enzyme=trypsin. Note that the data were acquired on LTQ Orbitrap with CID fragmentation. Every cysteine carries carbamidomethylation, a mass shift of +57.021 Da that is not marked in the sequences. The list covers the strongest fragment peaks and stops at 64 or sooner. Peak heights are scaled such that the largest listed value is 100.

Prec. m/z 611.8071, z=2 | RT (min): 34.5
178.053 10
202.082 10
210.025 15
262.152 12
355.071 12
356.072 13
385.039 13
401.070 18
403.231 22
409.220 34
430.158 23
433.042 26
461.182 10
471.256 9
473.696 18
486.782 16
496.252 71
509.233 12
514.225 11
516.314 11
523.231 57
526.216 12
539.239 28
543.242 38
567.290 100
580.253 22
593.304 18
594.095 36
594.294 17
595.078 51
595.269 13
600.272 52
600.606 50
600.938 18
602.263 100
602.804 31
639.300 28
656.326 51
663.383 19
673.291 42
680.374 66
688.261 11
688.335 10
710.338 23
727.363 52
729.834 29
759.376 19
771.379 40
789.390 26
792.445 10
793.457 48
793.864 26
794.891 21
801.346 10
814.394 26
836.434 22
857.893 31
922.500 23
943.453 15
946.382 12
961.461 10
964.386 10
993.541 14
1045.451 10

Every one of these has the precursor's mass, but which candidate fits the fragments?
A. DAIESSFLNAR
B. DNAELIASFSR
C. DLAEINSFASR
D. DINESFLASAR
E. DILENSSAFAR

Choice B (DNAELIASFSR). Matched b and y ions by option: 0 for A, 14 for B, 4 for C, 0 for D and 0 for E.

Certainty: secure
Matched peaks:
ion	m/z
a2	202.082
y2	262.152
y3	409.220
b4	430.158
y4	496.252
b5-NH3	526.216
b5	543.242
y5	567.290
parent-H2O++	602.804
b6-NH3	639.300
b6	656.326
y6	680.374
b7-NH3	710.338
b7	727.363
y7	793.457
b8	814.394
y8	922.500
b9-H2O	943.453
b9	961.461
y9	993.541